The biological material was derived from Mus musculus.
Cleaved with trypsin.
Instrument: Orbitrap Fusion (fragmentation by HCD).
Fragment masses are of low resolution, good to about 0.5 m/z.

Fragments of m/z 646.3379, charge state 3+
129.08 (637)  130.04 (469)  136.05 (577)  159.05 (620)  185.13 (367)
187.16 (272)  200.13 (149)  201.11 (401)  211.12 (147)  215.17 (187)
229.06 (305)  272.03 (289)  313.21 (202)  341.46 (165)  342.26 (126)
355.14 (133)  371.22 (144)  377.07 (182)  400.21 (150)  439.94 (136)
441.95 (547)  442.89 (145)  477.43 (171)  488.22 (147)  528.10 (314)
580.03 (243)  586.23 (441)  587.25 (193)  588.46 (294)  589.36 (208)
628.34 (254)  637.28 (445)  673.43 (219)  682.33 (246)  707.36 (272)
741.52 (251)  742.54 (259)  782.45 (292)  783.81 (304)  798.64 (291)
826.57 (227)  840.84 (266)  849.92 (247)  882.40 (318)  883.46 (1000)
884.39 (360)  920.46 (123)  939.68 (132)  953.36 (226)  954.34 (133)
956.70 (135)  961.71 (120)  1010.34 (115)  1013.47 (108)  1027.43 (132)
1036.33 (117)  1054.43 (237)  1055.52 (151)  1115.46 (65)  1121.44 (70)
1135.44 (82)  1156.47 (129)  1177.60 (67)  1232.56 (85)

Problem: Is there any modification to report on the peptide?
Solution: No, none to report.

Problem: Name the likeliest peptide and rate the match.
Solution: ARGGWPGAEATPSLPLGGSR, firm

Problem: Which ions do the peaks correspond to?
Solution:
* 159.05 = immonium W
* 200.13 = a2+
* 211.12 = b2-NH3+
* 313.21 = b6++
* 377.07 = b8++
* 441.95 = b9++
* 477.43 = b10++
* 586.23 = y6+
* 587.25 = y6+ 13C
* 628.34 = y13++
* 682.33 = b7+
* 798.64 = y16++
* 882.40 = b9+
* 883.46 = y9+
* 884.39 = y9+ 13C
* 953.36 = b10+
* 954.34 = b10+ 13C
* 1054.43 = b11+

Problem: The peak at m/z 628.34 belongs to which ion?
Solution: The peak at m/z 628.34 is the ion y13++, which here means the last 13 residues (AEATPSLPLGGSR), charge 2+.

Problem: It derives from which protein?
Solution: Transcription factor BTF3 (Btf3, Q64152), residues 18 to 37.

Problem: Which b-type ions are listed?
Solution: b6, b7, b8, b9, b10 and b11.

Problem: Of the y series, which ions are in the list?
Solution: y6, y9, y13 and y16.